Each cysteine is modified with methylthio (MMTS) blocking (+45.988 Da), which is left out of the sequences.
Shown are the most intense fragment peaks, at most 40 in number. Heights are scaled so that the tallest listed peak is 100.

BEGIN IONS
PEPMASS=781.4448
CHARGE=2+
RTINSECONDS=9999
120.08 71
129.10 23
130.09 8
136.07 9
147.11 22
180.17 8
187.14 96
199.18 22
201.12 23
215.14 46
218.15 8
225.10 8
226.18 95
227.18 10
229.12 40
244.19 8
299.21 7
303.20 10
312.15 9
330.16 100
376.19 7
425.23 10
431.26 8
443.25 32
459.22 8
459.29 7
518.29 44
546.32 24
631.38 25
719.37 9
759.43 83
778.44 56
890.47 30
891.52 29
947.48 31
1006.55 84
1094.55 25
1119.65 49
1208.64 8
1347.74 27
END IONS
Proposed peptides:
1. TLDLLDLFISQGVK	99%
Modifications: none; Formula: C72H120N16O22; Calculated monoisotopic mass: 1560.8763 Da; Backbone bonds with an ion: 11 of 13; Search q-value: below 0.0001; Source protein: LAS seventeen-binding protein 5 (LSB5, P25369); Position in protein: 73-86; Species: Saccharomyces cerevisiae; Precursor neutral mass: 1560.875 Da; Stretches of unproven order: T1-L2, G12-V13
Assignments: F immonium (120.08); y1-H2O (129.10); y1-NH3 (130.09); y1 (147.11); a2 (187.14); internal-LL-CO (199.18); internal-IS (201.12); b2 (215.14); internal-LL (227.18); internal-LD (229.12); y3 (303.20); b3-H2O (312.15); b3 (330.16); internal-DLF (376.19); y4 (431.26); b4 (443.25); y5 (518.29); y6 (631.38); y7 (778.44); y8 (891.52); y9 (1006.55); y10 (1119.65); y12 (1347.74)

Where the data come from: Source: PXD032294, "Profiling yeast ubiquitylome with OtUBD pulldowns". The material is from Saccharomyces cerevisiae. Recorded for this sample: material: whole cell lysate, affinity pulldown eluate; medium: YPD; time: mid-exponential phase. Proteins were subjected to digestion with trypsin. The instrument was Q Exactive.